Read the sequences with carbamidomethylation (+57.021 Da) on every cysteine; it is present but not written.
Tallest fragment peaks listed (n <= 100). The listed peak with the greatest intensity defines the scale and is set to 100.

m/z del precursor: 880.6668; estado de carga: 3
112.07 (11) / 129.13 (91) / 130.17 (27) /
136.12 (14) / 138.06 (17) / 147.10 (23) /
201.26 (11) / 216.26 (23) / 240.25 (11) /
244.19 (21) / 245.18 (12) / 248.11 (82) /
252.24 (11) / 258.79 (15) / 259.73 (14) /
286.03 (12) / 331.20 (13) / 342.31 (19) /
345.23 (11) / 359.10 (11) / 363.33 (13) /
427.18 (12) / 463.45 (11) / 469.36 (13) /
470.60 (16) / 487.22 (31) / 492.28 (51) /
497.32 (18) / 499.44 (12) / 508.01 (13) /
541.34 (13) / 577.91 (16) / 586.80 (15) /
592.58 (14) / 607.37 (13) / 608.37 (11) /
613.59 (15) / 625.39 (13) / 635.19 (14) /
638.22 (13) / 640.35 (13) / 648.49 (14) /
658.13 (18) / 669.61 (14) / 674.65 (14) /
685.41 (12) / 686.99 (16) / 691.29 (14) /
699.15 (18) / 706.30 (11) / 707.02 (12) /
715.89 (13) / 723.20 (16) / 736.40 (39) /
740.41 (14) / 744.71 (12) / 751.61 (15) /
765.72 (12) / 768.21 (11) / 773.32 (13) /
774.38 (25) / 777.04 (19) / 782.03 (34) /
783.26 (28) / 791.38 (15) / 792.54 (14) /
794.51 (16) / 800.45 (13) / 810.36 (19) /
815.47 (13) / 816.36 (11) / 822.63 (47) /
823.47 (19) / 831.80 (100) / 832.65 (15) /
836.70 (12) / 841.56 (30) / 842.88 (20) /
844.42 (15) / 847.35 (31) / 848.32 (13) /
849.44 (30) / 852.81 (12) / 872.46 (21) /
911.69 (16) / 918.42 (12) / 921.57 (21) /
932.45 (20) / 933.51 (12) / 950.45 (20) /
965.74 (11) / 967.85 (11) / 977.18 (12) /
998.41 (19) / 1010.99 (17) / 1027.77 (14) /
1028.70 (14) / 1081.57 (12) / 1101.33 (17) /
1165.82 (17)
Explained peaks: 129.13 is y1-H2O, 147.10 is y1, 244.19 is b5^2+, 248.11 is y2, 331.20 is b3, 345.23 is y3-H2O, 363.33 is y3, 487.22 is b5, 492.28 is y4, 607.37 is y5, 706.30 is b13-H3PO4^2+, 736.40 is y6, 849.44 is y7, 932.45 is y8-H2O, 933.51 is y8-H2O isotope, 950.45 is y8, 998.41 is b9
Possible peptides:
1) KSDGVKES[+79.9663]SES[+79.9663]TNT[+79.9663]TIEDEDTK: 15%
2) KSDGVKES[+79.9663]SEST[+79.9663]NT[+79.9663]TIEDEDTK: 15%
3) KSDGVKESSES[+79.9663]T[+79.9663]NT[+79.9663]TIEDEDTK: 10%
4) KSDGVKES[+79.9663]S[+79.9663]ESTNT[+79.9663]TIEDEDTK: 10%
5) something else: 50%
Positional isomers that this scan does not fully resolve.
Neutral mass: 2638.979 Da

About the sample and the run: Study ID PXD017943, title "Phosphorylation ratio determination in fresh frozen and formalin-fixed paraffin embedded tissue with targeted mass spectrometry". Species sampled: Homo sapiens. Instrument | Orbitrap Fusion Lumos. The fragment scans are low resolution (about ±0.5 m/z).